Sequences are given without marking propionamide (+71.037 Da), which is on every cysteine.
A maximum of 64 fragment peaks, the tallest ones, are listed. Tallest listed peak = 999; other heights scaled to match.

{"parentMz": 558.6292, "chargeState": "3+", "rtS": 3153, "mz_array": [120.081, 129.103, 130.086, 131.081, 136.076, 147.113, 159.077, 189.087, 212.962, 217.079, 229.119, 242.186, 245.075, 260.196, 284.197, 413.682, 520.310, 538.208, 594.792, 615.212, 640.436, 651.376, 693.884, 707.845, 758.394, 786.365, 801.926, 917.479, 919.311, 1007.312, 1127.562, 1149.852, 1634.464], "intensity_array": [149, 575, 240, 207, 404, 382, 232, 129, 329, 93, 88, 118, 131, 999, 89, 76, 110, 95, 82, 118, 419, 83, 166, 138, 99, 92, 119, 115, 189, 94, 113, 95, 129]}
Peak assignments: 129.103 (y(1)-H2O); 130.086 (y(1)-NH3); 131.081 (a(2)); 136.076 (immonium Y); 147.113 (y(1)); 159.077 (b(2)); 229.119 (internal-DL); 242.186 (y(2)-H2O); 245.075 (internal-ED); 260.196 (y(2)); 651.376 (y(5)); 693.884 (y(11)++); 707.845 (b(12)++); 758.394 (y(12)++); 801.926 (y(13)++); 917.479 (y(7))
Sequence: ASEDLLKEHYIDLK (99%)
PTMs: none
Formula: C75H120N18O25
Precursor mass error: -0.9 ppm
Explained intensity: 63%
Backbone bonds with an ion: 7 of 13
Precursor neutral mass: 1672.866 Da

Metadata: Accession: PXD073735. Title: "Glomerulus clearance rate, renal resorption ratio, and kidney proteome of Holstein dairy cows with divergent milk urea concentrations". The sample comes from Bos taurus. Conditions of this sample: strain: German Holstein; material: kidney cortex and medulla; medium: total mixed ration, 15% crude protein. The protease here was trypsin. MS used: Q Exactive HF.